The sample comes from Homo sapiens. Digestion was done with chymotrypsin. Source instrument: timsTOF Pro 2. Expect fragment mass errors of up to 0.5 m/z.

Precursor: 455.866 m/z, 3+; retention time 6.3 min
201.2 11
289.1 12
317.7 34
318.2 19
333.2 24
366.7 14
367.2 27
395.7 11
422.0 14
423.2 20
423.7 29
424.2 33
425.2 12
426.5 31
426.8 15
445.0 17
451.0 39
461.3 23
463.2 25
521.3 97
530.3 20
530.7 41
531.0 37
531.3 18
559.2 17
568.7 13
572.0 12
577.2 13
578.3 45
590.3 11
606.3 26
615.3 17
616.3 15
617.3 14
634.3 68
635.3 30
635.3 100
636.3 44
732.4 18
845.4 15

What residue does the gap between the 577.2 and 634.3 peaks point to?
Between the peaks lies a gap of 57.1, matching glycine (G), for which the residue mass is 57.0.

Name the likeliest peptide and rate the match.
* HGMHGGGPGGPGGGPH: 99%

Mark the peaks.
b6(2+) at 289.1; b7(2+) at 317.7; y4 at 367.2; b10(2+) at 423.2; y5 at 424.2; y5 iso1 at 425.2; b4 at 463.2; y6 at 521.3; b6-H2O at 559.2; b6 at 577.2; y7 at 578.3; b7 at 634.3; y8 at 635.3; y8 iso1 at 636.3; y9 at 732.4; b10 at 845.4

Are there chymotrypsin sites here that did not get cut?
None present.

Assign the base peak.
The signal at m/z 635.3 corresponds to y8, namely the last 8 residues (GGPGGGPH), charge 1+.

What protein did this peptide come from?
Splicing factor 1 (SF1, Q15637), residues 380 to 395.

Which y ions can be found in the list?
y4, y5, y6, y7, y8 and y9.